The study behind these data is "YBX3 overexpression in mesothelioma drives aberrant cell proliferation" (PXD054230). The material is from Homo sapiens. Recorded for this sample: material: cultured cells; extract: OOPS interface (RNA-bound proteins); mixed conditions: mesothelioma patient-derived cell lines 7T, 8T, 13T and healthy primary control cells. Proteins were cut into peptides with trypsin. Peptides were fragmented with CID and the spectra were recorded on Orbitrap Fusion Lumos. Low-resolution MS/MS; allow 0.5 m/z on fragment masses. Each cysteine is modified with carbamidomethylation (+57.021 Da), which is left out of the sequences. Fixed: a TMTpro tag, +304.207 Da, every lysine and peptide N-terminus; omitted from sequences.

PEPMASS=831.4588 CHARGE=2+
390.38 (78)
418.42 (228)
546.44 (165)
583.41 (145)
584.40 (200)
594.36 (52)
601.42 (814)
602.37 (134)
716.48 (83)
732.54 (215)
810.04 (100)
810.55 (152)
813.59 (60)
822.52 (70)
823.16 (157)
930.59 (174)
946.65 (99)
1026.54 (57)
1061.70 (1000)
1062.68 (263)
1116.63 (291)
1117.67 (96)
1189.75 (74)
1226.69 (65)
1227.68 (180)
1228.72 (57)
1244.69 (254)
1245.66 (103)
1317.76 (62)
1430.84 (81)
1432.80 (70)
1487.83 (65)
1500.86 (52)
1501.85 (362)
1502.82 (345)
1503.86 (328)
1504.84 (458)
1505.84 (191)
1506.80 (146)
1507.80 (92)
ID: LQGETLDQQLGR (prob. 0.99)
Modifications: only the fixed ones; Chemical formula: C64[13C]7H121N19[15N]2O24; Bond coverage: 9 of 11; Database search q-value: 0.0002; From protein: NPC intracellular cholesterol transporter 1 (NPC1, O15118); Protein's organism: Homo sapiens; Residues whose order the peaks leave open: G3-E4, T5-L6
Explained peaks:
m/z 390.38: a(1)
m/z 418.42: b(1)
m/z 546.44: b(2)
m/z 583.41: y(5)-H2O
m/z 584.40: y(5)-NH3
m/z 601.42: y(5)
m/z 602.37: y(5) 13C
m/z 716.48: y(6)
m/z 732.54: b(4)
m/z 822.52: p-H2O 2+
m/z 930.59: y(8)
m/z 946.65: b(6)
m/z 1061.70: b(7)
m/z 1062.68: b(7) 13C
m/z 1116.63: y(10)
m/z 1117.67: y(10) 13C
m/z 1189.75: b(8)
m/z 1226.69: y(11)-H2O
m/z 1227.68: y(11)-NH3
m/z 1228.72: y(11)-NH3 13C
m/z 1244.69: y(11)
m/z 1245.66: y(11) 13C
m/z 1317.76: b(9)
m/z 1430.84: b(10)
m/z 1487.83: b(11)